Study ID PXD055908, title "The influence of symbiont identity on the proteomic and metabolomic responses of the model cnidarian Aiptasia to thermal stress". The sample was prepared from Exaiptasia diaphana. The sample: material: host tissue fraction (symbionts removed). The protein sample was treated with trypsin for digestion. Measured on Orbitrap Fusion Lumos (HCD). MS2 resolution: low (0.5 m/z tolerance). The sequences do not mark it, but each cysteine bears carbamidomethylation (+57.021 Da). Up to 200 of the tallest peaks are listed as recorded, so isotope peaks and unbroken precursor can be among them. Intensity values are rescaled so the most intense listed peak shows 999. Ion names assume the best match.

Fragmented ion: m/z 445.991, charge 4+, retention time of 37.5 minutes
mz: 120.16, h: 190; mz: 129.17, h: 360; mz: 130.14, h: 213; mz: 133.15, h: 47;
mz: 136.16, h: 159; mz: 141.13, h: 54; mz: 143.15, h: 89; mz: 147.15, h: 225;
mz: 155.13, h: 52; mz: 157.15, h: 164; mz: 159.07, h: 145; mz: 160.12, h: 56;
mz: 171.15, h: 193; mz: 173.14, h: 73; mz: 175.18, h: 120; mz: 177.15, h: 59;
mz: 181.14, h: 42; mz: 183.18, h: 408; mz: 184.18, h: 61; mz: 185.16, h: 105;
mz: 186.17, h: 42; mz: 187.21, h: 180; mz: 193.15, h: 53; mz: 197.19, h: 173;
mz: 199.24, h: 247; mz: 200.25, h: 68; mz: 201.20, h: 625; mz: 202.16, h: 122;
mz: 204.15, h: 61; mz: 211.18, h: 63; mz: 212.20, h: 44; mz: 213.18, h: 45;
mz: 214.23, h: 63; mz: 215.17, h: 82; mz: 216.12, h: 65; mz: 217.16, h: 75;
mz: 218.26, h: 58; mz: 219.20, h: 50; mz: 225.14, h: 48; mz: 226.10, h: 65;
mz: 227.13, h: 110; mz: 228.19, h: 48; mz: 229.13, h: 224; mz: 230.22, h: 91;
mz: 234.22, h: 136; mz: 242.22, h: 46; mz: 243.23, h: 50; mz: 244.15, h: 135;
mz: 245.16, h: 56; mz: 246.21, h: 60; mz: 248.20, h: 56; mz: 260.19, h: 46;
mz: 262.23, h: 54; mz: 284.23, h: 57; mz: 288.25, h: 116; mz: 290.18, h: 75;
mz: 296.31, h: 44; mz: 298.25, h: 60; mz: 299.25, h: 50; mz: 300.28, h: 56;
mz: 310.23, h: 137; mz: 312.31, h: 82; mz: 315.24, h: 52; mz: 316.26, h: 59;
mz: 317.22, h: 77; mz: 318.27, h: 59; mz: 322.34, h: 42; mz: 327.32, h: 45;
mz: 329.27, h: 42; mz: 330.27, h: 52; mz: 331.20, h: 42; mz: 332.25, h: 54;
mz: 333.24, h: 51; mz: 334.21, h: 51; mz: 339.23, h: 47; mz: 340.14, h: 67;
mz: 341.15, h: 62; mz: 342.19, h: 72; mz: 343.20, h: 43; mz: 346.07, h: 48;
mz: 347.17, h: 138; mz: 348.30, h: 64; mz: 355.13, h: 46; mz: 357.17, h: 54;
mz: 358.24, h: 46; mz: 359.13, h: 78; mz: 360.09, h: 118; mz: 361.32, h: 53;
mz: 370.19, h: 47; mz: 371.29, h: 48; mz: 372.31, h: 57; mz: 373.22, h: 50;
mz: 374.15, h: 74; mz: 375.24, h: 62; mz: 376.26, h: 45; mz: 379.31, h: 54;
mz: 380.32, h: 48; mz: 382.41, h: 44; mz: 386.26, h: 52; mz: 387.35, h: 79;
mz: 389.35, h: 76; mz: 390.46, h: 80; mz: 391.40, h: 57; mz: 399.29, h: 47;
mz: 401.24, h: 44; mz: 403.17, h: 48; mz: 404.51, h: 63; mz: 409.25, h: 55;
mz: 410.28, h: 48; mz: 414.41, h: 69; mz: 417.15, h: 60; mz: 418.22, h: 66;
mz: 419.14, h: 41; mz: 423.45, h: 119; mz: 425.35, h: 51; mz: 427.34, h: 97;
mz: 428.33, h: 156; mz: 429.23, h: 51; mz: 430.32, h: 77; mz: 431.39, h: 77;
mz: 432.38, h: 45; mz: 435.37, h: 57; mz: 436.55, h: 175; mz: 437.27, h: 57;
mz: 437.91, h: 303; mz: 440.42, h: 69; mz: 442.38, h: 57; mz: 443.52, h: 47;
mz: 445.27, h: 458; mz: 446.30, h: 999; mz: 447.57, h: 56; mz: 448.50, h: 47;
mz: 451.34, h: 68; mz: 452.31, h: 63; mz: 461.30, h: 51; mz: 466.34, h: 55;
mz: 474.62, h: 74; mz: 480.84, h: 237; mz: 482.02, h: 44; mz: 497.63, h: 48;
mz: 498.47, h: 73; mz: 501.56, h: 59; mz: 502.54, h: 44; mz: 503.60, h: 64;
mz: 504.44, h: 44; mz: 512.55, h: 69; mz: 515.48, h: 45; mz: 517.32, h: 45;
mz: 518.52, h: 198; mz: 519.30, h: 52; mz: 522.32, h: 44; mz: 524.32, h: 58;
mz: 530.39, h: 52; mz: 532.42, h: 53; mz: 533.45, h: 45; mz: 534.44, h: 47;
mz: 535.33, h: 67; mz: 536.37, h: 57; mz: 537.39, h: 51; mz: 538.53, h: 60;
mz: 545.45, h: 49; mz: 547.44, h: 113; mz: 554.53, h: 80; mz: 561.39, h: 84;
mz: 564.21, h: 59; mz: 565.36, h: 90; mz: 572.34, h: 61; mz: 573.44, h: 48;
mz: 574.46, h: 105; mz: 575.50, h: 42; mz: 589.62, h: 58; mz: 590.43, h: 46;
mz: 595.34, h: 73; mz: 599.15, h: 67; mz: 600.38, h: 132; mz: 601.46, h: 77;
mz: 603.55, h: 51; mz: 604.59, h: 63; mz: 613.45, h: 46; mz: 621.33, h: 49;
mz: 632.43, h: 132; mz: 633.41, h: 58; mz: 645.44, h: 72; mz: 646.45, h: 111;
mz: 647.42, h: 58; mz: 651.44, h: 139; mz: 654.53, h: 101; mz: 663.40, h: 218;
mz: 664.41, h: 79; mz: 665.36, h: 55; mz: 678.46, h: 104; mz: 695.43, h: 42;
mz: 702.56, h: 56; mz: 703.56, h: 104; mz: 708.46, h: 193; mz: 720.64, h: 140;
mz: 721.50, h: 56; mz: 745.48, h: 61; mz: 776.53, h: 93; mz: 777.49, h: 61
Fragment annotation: [(147.15, "y1 +K"), (234.22, "y2 +S"), (347.17, "y3 +L"), (561.39, "y5 +DV"), (632.43, "y6 +A"), (745.48, "y7 +L"), (480.84, "y13³⁺"), (229.13, "b2 +EV"), (342.19, "b3 +L"), (129.17, "y1-H2O"), (201.20, "a2"), (633.41, "y6+i")]
Top hit: EVLDQEKGHLADVLSK (confident, 99%)
Molecular formula: C77H129N21O27
Theoretical neutral mass: 1779.9367 Da
Share of listed intensity explained: 13%
Backbone bonds with an ion: 8 of 15
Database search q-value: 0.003
Order not shown by the fragments: E1-V2, D4-H9, D12-V13